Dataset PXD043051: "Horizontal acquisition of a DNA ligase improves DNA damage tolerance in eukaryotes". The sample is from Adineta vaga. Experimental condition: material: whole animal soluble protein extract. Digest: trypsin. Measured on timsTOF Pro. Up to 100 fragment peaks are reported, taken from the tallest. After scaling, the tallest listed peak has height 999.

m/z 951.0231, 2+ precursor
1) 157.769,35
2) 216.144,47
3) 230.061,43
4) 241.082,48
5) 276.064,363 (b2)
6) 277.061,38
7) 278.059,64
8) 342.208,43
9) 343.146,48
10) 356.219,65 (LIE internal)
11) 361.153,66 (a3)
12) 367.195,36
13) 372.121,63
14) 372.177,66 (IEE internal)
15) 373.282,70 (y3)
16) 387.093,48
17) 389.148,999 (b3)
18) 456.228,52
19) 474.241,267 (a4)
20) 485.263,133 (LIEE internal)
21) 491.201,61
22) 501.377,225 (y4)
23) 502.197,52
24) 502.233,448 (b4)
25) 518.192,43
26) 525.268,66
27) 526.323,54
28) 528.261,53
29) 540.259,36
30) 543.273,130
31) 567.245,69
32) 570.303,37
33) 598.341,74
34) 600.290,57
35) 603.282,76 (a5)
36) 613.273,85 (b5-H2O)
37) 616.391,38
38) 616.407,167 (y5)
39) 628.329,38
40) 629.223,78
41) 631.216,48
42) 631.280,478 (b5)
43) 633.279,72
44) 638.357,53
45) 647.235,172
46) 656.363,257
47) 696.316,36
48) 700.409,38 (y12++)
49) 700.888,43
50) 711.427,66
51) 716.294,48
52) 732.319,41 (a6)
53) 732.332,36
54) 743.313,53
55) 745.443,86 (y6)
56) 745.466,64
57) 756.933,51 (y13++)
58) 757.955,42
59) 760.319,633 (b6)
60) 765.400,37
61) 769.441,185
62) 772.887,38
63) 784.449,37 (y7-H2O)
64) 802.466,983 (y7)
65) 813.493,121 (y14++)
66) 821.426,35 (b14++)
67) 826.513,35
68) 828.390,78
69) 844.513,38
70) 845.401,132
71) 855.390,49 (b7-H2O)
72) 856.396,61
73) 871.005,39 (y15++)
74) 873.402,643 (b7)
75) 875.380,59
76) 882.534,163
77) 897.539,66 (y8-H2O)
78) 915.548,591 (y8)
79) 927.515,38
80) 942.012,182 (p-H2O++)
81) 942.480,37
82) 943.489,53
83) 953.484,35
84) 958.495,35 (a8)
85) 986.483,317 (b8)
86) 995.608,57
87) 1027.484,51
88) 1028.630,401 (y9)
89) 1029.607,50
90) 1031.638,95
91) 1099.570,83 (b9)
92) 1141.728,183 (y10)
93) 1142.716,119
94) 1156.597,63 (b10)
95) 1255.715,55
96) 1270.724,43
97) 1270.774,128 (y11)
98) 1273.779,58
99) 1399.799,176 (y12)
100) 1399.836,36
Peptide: C[Carbamidomethyl]DLIEEIIIGEDKLIK 0.99
Chemical formula: C84H145N19O28S
Theoretical neutral mass: 1900.0227 Da
Precursor mass error: +4.7 ppm
Intensity explained: 68%
Bonds covered: 14 of 15
Observed mass: 1900.032 Da